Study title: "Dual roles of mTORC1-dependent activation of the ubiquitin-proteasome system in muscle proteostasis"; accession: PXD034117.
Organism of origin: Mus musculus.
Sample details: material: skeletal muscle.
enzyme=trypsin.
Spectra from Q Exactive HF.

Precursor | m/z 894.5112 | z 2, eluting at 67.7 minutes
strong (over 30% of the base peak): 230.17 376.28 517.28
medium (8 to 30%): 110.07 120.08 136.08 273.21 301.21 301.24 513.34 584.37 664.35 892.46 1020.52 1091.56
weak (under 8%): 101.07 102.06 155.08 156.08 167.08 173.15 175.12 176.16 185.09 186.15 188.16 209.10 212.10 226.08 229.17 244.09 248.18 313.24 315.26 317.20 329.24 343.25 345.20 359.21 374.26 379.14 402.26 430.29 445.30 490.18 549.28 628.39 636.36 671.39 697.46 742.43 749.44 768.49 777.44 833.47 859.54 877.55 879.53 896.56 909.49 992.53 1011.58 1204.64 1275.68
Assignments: y1 +K(tmt) = 376.28, y2 +H = 513.34, y3 +A = 584.37, y4 +L = 697.46, y5 +A = 768.49, y6 +Q = 896.56, y7 +D = 1011.58, b1 +(tmt)-A = 301.21, b2 +T = 402.26, b3 +D = 517.28, b4 +F = 664.35, b5 +I = 777.44, b6 +D = 892.46, b7 +Q = 1020.52, b8 +A = 1091.56, b9 +L = 1204.64, b10 +A = 1275.68, y6-NH3 = 879.53, a1 = 273.21, a2 = 374.26, a4 = 636.36, a5 = 749.44, a7 = 992.53, int. AH = 209.10, int. DQ = 244.09, Q immonium = 101.07, H immonium = 110.07, F immonium = 120.08, intact tag = 230.17
Ranking:
* (tmt)-ATDFIDQALAHK(tmt), 0.99
Mods: a TMT 6/10/11-plex tag on the N-terminus and a TMT 6/10/11-plex tag on K12 | Monoisotopic mass: 1786.9983 Da | Mass error: +5.3 ppm | Cleavages seen: 11 of 11 | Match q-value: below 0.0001 | Protein: Dual specificity protein phosphatase 3 (Dusp3, Q9D7X3) | Position in protein: 105-116 | Protein's organism: Mus musculus